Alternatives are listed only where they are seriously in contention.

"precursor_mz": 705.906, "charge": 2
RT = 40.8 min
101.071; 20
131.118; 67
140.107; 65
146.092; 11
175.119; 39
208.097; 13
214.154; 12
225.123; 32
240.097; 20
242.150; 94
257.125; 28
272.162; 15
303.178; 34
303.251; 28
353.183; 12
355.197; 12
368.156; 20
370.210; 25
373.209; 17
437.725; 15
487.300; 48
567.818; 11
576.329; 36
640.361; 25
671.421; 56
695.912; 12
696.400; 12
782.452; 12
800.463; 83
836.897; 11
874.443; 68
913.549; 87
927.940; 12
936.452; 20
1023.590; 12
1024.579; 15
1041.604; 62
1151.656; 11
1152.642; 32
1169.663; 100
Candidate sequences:
#1 LQQQLEK(prop)K(prop)QR 90%
Modified residues: propionylation on K7 and propionylation on K8; Monoisotopic mass: 1409.7991 Da; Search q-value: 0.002; Protein match: tRNA (guanine-N(7)-)-methyltransferase non-catalytic subunit WDR4 (WDR4, P57081); Observed mass: 1409.797 Da
Explained peaks: {"y_8": 1169.66, "b_2": 242.15, "y_6": 913.55, "y_5": 800.46, "y_7": 1041.60, "y_4": 671.42, "y_3": 487.30, "y_1": 175.12, "y_8-H2O^2": 576.33, "y_2": 303.18, "y_8-NH3": 1152.64, "b_2-NH3": 225.12, "internal-QQ": 257.13, "y_9-H2O^2": 640.36, "b_3": 370.21, "imm. Q": 101.07, "y_7-NH3": 1024.58, "y_5-H2O": 782.45, "b_3-NH3": 353.18, "a_2": 214.15, "y_7-H2O": 1023.59, "y_8-H2O": 1151.66}

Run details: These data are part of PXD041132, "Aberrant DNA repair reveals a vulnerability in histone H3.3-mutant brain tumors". Species sampled: Homo sapiens. Total extracts run on SDS-PAGE; histone and SNAP-H3.3 bands excised, propionylated, trypsin digested, C8 StageTip cleaned; C18 nanoLC 50-min gradient, Q Exactive HF DDA top10. Experimental condition: strain: U2OS; material: cells (histone gel bands from total extract). enzyme=trypsin. Instrument and fragmentation method: Q Exactive HF, HCD.